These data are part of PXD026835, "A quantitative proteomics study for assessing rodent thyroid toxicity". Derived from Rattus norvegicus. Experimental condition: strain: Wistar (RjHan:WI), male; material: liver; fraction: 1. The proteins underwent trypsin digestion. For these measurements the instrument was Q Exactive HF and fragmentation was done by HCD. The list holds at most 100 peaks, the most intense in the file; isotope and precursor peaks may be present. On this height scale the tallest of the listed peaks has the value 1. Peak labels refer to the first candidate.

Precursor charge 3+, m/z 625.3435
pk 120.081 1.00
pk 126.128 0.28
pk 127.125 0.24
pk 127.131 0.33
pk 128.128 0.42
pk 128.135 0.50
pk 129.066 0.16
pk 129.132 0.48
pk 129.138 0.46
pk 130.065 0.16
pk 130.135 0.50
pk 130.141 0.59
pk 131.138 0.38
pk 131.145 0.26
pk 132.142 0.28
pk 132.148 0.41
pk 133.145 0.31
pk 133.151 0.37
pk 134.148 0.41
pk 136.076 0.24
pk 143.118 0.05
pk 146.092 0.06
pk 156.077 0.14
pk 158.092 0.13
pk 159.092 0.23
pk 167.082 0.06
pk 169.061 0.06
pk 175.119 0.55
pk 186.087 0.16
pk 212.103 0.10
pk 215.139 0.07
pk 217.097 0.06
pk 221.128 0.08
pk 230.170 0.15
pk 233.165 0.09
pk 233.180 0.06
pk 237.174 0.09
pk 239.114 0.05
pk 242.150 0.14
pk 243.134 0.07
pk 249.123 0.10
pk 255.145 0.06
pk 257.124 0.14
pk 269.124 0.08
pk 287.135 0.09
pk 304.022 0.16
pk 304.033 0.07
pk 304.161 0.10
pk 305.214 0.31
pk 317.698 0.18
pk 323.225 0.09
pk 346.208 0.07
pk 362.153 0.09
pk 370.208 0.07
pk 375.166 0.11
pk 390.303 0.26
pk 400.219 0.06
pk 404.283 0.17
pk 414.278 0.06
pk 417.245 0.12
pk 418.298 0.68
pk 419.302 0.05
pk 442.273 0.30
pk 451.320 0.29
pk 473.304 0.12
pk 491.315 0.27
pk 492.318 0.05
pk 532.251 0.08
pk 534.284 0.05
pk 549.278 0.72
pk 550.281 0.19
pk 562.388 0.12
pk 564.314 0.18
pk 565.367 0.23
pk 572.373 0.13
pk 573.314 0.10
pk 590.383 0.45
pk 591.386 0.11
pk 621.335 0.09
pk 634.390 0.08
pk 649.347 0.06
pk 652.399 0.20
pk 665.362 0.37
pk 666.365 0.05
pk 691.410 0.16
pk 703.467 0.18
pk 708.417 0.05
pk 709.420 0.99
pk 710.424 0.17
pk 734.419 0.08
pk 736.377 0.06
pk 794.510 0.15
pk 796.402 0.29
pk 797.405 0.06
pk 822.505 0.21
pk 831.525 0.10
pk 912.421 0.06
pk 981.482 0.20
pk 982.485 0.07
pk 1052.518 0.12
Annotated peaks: y1 175.119; y2 304.161; y3 417.245; y4 564.314; y5 665.362; y6 796.402; y8 981.482; y9 1052.518; b1 418.298; b2 565.367; b3 652.399; b4 709.420; b5 822.505; y1-NH3 158.092; y2-NH3 287.135; y3-NH3 400.219; b3-H2O 634.390; b4-H2O 691.410; a1 390.303; a5 794.510; AG internal 129.066; GQ internal 186.087; IE-CO internal 215.139; TF-CO internal 221.128; GLA internal 242.150; IE internal 243.134; TF internal 249.123; AGQ internal 257.124; LAGQ internal 370.208; F immonium 120.081; tag ion 305.214; tag reporter 126.128; tag reporter 127.125; tag reporter 127.131; tag reporter 128.128; tag reporter 128.135; tag reporter 129.132; tag reporter 129.138; tag reporter 130.135; tag reporter 130.141; tag reporter 131.138; tag reporter 131.145; tag reporter 132.142; tag reporter 132.148; tag reporter 133.145; tag reporter 133.151; tag reporter 134.148; b1 13C 419.302; y5 13C 666.365; b4 13C 710.424; y6 13C 797.405; y8 13C 982.485
Best hit: [+304.2071]-IFSGLAGQMTFIER
How sure: 99%
Close rivals: none
Mods: a TMTpro tag on the N-terminus; Molecular formula: C79[13C]7H137N19[15N]2O23S; Mass error: -0.3 ppm; Matched intensity: 69%; Bonds covered: 12 of 13; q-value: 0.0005; Neutral mass: 1873.009 Da